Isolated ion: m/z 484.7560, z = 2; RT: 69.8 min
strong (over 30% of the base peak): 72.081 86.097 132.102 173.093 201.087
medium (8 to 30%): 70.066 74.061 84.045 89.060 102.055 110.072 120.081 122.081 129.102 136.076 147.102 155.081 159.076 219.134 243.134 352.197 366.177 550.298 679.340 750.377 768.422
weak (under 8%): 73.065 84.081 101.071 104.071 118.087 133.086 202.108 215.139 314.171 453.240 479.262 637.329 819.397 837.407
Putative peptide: AELDHLASL (almost certain, 99%)
Modified residues: none
Theoretical neutral mass: 967.4975 Da
Error: -0.0 ppm
Bonds covered: 5 of 8
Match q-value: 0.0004
Protein: Aryl hydrocarbon receptor repressor (AHRR, A9YTQ3)
Residues: 46-54
Interpreted peaks:
84.05	imm(E-H2O)
86.10	imm(L/I)
102.06	imm(E)
110.07	imm(H)
132.10	y1
159.08	int AS
173.09	a2
201.09	b2
215.14	int EL-CO
219.13	y2
243.13	int EL
314.17	b3
366.18	int LDH
479.26	int LDHL
637.33	y6-H2O
679.34	b6
750.38	b7
768.42	y7
819.40	b8-H2O
837.41	b8

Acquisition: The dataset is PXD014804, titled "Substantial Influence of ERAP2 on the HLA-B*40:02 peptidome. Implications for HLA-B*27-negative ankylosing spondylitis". This sample is of Homo sapiens origin. No protease was added before measurement. Instrument: Q Exactive; fragmentation: HCD.